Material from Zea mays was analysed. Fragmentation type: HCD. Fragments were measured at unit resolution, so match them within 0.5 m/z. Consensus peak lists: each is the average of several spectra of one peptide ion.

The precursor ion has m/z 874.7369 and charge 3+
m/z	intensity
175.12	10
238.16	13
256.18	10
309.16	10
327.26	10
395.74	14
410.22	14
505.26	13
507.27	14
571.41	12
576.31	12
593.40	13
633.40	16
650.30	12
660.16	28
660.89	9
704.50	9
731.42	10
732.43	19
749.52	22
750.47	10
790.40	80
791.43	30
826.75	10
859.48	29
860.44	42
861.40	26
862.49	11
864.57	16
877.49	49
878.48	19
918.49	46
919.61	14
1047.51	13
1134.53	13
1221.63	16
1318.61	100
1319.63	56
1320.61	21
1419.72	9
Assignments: 1318.61 is y13 | 790.40 is y7 | 1319.63 is y13 isotope | 877.49 is b9 | 918.49 is y9 | 860.44 is b9-NH3 | 791.43 is y7 isotope | 859.48 is b9-H2O | 660.16 is y13 2+ | 861.40 is y8 | 749.52 is b8 | 732.43 is b8-NH3 | 878.48 is b9 isotope | 1221.63 is y12 | 633.40 is b7-NH3 | 864.57 is y18-H2O 2+ | 507.27 is y4 | 919.61 is y9 isotope | 395.74 is y7 2+ | 1134.53 is y11 | 238.16 is a2 | 1047.51 is y10 | 505.26 is b5-NH3 | 593.40 is b6 or b13-H2O 2+ | 650.30 is b7 | 576.31 is b6-NH3 | 862.49 is y8 isotope | 731.42 is b8-H2O | 750.47 is b8 isotope | 175.12 is y1 | 1419.72 is y14
Ranking:
1. QHGAQAGVQPGTATPSSEGAPGENMSR (secure, 99%)
Modifications: none
Calculated mass: 2621.1888 Da
Intensity explained: 88%
Backbone bonds with an ion: 13 of 26
Order taken from the database: Q1-G7, P10-A13, P21-E23, N24-S26